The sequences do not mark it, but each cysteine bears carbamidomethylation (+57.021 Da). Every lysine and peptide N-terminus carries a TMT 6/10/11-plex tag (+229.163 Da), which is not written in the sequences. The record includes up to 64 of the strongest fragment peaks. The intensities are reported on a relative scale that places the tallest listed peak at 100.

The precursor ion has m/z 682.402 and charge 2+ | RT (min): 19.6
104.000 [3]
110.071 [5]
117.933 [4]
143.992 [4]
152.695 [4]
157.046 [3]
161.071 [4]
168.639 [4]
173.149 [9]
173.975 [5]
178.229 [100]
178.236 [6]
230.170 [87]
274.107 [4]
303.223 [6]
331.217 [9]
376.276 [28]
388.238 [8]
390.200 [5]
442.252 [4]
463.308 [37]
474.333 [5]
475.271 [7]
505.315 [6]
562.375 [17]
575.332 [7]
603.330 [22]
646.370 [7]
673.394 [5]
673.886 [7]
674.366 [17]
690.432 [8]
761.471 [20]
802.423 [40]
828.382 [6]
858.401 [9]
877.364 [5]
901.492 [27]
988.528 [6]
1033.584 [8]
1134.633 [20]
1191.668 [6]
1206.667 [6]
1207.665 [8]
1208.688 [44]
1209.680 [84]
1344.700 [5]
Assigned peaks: 376.276: y1; 463.308: y2; 562.375: y3; 690.432: y4; 761.471: y5; 1033.584: y8; 331.217: b1; 388.238: b2; 475.271: b3; 603.330: b4; 674.366: b5; 802.423: b6; 901.492: b7; 988.528: b8; 303.223: a1; 575.332: a4; 646.370: a5; 673.394: p-H2O²⁺; 673.886: p-NH3²⁺; 230.170: tag ion
Proposed sequence: TGSQAQVSK (99%)
Mods: only the fixed ones | Molecular formula: C52[13C]8H104N14[15N]2O19 | Calculated mass: 1362.7873 Da | Precursor neutral mass: 1362.789 Da | Residues the ladder does not order: none

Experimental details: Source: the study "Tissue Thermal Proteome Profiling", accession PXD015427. The material is from Rattus norvegicus. The protein sample was treated with trypsin for digestion. Fragmentation was carried out by HCD, with Q Exactive as the instrument.